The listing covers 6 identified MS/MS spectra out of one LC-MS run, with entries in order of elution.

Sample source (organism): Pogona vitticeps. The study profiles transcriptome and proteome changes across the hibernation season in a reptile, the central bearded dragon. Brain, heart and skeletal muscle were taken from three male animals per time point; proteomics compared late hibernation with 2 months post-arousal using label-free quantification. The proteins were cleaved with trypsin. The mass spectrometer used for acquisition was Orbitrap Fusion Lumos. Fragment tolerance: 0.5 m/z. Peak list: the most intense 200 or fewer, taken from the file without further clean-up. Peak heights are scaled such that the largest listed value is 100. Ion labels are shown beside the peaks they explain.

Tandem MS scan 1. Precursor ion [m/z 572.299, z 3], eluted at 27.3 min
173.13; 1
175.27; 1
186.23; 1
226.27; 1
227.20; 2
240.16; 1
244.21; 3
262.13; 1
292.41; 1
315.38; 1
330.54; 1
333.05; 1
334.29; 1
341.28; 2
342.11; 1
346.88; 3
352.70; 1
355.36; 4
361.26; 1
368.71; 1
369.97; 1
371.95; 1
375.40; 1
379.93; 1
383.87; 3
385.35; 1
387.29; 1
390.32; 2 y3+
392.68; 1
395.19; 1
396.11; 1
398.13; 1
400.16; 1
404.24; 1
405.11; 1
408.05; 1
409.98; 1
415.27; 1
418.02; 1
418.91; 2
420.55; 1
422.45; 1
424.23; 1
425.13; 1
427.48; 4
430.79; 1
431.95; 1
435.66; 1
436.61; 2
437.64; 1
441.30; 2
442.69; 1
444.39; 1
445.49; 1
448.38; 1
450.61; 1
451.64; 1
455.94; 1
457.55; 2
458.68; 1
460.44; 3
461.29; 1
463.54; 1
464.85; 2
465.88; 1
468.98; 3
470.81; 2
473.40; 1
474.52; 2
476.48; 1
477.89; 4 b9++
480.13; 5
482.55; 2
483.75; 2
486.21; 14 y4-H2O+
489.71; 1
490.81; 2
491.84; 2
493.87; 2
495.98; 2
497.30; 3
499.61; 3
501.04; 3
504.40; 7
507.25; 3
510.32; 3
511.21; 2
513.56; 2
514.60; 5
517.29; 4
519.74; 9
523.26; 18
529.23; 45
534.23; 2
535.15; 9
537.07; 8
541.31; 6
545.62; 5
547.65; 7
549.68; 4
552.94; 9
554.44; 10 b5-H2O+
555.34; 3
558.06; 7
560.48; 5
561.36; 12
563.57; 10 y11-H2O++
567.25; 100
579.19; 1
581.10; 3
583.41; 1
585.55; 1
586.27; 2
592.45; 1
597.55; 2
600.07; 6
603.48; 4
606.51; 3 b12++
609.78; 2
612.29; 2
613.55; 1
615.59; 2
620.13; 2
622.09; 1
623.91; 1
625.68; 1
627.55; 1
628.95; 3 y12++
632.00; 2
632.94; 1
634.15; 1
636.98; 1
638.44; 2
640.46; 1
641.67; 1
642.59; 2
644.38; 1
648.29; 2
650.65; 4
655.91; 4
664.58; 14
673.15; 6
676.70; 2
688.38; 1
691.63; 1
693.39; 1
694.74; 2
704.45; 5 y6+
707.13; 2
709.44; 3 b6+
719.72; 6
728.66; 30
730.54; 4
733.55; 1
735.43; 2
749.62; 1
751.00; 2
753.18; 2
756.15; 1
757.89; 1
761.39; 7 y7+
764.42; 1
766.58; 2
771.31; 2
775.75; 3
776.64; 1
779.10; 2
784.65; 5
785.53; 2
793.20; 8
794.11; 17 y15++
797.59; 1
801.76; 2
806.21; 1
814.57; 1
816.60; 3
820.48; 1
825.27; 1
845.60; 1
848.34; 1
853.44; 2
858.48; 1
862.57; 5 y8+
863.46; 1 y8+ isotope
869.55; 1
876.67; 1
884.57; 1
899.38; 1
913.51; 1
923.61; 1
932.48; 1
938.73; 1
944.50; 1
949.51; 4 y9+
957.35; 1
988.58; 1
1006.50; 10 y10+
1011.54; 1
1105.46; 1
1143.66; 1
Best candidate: KKDSLHGSTGTVNTNR 0.99
Modified residues: none
Bond coverage: 9 of 15

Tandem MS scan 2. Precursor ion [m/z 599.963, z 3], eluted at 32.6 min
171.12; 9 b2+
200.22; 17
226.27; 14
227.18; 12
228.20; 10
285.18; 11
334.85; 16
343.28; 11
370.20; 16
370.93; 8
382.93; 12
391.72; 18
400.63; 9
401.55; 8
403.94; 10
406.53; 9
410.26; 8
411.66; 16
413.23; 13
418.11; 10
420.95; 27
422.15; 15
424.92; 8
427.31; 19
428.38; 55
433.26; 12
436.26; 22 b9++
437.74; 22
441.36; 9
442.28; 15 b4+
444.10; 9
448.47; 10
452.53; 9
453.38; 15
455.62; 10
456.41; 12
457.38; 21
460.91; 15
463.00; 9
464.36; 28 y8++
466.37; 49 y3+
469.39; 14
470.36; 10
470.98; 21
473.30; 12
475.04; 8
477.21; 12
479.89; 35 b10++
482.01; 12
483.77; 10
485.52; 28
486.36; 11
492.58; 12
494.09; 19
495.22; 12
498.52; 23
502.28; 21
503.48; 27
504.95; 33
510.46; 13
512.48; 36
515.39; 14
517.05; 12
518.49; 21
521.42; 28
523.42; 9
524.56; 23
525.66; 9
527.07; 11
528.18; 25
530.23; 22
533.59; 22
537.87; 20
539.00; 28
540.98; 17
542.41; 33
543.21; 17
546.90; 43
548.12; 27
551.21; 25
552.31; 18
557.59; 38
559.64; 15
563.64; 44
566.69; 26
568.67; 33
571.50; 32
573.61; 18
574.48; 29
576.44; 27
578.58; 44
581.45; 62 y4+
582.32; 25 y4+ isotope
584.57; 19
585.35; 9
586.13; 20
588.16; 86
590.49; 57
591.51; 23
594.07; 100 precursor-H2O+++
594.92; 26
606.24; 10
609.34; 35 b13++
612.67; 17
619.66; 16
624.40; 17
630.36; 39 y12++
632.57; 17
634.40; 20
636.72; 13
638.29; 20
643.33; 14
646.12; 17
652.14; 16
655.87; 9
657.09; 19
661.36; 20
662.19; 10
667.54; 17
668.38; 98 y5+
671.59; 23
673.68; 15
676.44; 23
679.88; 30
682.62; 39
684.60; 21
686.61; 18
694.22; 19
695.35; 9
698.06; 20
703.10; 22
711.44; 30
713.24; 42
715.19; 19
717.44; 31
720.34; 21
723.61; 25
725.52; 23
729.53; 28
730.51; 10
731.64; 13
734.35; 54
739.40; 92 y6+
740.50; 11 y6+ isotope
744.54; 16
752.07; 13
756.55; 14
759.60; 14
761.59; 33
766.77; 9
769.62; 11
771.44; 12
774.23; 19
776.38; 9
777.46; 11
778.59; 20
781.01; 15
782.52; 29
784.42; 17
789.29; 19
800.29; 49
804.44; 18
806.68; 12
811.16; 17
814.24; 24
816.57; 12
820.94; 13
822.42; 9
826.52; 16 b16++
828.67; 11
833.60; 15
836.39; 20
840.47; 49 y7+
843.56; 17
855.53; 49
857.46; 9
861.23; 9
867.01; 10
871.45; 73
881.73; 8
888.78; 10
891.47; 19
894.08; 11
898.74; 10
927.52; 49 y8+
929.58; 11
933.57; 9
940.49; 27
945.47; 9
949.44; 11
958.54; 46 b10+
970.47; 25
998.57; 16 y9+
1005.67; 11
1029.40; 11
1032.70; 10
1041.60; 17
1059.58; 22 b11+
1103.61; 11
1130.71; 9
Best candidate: GLDRPSSSASTASDYRK 0.99
Modified residues: none
Bond coverage: 11 of 16

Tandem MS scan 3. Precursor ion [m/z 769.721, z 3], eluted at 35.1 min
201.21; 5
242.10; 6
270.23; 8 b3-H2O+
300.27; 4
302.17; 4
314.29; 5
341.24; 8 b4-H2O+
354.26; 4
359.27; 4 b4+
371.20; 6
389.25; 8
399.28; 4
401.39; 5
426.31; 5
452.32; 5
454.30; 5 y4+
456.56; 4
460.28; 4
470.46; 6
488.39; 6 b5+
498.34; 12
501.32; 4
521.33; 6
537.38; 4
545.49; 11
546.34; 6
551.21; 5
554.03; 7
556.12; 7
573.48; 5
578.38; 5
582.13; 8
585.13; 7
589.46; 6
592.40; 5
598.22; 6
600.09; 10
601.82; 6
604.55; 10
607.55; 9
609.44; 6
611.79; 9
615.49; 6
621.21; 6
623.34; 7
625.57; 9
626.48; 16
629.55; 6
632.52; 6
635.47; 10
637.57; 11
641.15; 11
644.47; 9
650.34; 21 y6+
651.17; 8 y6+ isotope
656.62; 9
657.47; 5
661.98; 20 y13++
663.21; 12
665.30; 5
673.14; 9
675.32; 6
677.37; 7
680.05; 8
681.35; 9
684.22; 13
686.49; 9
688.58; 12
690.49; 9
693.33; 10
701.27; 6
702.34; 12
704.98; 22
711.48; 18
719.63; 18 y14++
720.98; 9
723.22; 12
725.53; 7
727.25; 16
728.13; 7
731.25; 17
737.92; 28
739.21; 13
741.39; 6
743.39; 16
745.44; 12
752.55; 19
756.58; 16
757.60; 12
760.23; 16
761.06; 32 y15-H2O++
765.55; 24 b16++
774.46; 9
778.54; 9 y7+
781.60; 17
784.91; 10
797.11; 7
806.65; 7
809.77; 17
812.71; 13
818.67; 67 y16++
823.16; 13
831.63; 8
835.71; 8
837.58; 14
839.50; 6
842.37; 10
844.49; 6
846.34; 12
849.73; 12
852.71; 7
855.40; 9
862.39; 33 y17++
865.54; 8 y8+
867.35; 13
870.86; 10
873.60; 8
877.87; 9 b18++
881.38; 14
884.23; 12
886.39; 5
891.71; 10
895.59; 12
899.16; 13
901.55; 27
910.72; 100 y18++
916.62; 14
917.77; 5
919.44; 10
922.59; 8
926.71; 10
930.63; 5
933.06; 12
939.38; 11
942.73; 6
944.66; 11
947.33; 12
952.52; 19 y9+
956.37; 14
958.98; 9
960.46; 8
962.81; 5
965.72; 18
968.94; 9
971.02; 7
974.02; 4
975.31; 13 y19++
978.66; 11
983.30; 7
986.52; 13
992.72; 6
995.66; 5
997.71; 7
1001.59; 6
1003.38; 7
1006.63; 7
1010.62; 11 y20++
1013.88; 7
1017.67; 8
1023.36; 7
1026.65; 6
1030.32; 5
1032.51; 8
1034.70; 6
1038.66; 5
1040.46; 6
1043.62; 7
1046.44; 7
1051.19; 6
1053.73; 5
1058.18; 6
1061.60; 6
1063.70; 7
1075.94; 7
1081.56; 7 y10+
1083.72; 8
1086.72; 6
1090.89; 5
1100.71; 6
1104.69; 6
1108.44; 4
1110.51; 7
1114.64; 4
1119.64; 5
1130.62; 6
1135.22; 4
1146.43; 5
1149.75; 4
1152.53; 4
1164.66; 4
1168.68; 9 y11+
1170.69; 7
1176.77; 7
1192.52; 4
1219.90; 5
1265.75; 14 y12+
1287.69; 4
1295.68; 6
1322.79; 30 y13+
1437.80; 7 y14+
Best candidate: VSTAEPSPTDGPSESSKPVGHIK 0.99
Modified residues: none
Bond coverage: 16 of 22

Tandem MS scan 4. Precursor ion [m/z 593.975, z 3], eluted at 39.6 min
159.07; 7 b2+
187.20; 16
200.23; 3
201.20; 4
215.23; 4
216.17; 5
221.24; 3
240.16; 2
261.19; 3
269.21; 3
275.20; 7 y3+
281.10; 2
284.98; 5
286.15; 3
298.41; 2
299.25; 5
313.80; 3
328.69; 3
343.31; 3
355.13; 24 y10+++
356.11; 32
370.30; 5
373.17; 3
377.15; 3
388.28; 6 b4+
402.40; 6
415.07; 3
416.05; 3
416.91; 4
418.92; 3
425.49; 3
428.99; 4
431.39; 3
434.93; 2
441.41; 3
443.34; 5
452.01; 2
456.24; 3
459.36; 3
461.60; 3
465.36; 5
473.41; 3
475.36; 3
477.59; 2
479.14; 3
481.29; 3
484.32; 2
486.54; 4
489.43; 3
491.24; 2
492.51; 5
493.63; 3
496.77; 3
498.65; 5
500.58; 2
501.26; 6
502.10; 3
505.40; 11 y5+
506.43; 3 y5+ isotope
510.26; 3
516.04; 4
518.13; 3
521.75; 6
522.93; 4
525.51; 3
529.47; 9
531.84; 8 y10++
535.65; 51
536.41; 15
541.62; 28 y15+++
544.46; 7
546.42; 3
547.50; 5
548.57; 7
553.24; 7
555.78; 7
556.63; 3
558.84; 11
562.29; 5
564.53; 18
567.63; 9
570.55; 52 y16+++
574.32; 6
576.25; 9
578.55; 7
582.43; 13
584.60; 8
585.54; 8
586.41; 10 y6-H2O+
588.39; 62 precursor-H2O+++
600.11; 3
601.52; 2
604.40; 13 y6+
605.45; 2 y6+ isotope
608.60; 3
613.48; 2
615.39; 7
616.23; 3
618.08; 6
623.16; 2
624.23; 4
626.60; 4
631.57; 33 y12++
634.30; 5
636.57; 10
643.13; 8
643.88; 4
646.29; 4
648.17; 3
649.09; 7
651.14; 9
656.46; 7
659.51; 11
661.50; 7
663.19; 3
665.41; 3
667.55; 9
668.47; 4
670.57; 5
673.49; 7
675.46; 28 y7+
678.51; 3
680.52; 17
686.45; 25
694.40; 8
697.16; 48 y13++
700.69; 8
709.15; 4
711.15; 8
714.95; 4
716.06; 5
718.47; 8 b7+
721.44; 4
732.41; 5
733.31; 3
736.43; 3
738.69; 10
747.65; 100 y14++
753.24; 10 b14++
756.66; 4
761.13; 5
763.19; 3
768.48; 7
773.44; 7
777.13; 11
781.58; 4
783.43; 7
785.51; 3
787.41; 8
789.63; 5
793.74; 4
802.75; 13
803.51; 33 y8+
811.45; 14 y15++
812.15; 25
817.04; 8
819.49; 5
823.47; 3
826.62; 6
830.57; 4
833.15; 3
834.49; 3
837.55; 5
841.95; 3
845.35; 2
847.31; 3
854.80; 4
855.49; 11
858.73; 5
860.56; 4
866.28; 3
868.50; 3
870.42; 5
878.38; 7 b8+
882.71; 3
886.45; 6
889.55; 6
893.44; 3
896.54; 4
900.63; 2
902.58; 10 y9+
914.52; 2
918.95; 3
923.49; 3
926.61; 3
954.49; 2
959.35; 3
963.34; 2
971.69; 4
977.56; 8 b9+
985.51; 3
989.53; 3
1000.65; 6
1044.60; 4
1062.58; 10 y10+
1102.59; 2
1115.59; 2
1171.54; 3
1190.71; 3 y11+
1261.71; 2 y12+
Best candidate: ASQTMAKC[+57.0215]VKAVTEGAK 0.99
Modified residues: carbamidomethylation on C8
Bond coverage: 13 of 16

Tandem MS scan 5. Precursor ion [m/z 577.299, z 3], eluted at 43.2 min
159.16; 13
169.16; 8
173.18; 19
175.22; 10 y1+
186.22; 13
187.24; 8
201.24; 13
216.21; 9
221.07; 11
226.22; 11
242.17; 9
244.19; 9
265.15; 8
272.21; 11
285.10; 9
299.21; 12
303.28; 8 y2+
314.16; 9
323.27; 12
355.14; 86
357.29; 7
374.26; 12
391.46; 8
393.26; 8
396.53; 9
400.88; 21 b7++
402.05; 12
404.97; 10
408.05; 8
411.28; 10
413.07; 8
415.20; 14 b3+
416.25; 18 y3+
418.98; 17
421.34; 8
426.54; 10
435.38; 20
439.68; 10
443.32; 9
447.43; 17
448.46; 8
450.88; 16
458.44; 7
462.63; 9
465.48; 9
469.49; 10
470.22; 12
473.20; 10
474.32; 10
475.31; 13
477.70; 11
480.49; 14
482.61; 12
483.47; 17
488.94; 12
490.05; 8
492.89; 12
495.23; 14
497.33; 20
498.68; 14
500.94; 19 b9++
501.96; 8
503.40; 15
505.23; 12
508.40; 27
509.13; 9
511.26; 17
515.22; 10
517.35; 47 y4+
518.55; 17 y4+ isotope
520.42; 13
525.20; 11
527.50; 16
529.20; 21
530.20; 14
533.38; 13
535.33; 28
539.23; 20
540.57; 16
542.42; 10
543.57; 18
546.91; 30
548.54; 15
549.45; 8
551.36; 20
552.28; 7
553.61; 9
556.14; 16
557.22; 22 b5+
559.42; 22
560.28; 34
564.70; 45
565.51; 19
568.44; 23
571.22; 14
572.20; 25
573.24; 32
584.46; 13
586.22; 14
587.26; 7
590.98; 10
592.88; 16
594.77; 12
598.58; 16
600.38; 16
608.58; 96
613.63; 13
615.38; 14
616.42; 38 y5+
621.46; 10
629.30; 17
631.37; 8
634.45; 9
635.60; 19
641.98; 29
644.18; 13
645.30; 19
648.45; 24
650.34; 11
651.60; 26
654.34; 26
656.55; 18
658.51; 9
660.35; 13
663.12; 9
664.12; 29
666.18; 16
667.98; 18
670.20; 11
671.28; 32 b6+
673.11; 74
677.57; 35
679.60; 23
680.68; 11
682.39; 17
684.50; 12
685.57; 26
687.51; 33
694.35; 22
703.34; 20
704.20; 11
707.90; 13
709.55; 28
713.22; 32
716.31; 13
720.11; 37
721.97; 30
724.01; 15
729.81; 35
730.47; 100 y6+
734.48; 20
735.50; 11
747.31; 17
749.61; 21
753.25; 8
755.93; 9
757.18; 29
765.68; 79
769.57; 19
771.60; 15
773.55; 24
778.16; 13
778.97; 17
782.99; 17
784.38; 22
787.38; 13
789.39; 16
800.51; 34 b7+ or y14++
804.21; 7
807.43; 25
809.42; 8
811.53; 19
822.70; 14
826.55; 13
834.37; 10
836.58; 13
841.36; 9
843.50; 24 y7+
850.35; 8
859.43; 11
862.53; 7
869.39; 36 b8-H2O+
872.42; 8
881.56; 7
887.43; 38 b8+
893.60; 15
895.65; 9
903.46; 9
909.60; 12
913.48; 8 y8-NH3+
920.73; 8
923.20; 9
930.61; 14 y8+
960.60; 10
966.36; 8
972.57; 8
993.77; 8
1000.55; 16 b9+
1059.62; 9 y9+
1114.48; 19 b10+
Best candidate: EREAANESLNVTLQR 0.99
Modified residues: none
Bond coverage: 11 of 14

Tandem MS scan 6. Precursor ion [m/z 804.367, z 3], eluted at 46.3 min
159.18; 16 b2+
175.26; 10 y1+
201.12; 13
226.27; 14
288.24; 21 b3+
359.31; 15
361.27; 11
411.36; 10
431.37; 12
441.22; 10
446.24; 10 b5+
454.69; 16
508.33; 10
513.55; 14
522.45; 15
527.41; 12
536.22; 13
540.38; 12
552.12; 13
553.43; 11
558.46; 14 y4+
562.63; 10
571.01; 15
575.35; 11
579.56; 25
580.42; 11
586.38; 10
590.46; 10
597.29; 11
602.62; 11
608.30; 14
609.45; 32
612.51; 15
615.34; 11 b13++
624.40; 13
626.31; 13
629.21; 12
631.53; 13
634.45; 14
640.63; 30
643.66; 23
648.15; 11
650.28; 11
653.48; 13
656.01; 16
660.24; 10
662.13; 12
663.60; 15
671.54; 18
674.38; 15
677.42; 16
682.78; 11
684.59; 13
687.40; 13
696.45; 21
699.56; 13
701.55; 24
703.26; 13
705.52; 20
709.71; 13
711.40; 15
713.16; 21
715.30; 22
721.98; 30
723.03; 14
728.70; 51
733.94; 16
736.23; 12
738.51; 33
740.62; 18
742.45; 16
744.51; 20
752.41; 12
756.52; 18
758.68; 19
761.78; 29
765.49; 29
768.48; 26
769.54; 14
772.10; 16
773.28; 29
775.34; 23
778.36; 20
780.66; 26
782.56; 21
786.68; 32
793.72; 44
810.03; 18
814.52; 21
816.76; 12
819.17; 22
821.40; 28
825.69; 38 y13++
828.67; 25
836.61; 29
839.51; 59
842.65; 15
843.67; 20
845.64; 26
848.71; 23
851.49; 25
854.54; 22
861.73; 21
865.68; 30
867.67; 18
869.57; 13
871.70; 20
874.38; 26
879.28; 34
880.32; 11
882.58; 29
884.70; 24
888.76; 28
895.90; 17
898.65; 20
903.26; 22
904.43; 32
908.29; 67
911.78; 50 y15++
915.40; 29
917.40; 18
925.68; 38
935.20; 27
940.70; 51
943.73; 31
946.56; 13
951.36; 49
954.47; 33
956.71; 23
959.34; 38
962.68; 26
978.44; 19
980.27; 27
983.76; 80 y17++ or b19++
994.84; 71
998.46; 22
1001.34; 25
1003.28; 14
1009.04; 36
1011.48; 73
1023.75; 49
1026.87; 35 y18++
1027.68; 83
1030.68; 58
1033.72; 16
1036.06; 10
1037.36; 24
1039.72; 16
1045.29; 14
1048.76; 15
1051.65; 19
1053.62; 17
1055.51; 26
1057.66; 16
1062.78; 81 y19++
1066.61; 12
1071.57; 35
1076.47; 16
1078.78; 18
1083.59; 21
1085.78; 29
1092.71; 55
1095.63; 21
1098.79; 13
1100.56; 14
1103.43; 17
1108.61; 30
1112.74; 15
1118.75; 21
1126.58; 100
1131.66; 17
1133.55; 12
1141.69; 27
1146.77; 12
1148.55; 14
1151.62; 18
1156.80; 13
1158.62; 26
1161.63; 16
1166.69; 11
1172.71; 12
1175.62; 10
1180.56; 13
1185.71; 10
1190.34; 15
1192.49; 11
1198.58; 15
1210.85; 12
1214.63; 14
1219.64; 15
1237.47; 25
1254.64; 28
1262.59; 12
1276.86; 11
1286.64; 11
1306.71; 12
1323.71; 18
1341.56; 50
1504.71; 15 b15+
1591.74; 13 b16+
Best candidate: SAEASSGGDEQLPQM[+15.9949]SFDINRR 0.90
Modified residues: oxidation on M15
Bond coverage: 11 of 21